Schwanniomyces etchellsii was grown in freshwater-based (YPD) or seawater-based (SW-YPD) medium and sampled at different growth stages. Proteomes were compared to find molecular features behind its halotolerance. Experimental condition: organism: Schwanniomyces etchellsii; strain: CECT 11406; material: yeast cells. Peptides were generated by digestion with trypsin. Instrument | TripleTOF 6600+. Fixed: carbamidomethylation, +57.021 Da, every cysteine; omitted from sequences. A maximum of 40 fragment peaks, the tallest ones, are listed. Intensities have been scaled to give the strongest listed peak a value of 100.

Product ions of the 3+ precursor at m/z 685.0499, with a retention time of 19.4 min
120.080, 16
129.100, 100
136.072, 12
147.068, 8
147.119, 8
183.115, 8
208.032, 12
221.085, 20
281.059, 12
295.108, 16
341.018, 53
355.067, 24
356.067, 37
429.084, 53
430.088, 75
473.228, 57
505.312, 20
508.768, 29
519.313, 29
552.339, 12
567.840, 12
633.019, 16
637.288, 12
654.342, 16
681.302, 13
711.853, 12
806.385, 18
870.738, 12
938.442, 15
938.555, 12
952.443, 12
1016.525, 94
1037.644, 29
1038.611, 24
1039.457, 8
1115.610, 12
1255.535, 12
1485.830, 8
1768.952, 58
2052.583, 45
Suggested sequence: GVKPWIEKVPISEENVTK
Certainty: good
Lower-ranked matches: n/a
Modified residues: none | Molecular formula: C94H153N23O28 | Calculated monoisotopic mass: 2052.1255 Da | Error: +1.1 ppm | Bonds covered: 7 of 17
Fragment annotation:
129.100  a2
183.115  b4-NH3++
508.768  y9++
519.313  b9++
567.840  b10++
633.019  y16+++
806.385  y7
938.555  b8
1016.525  y9
1115.610  y10
1485.830  y13
1768.952  y15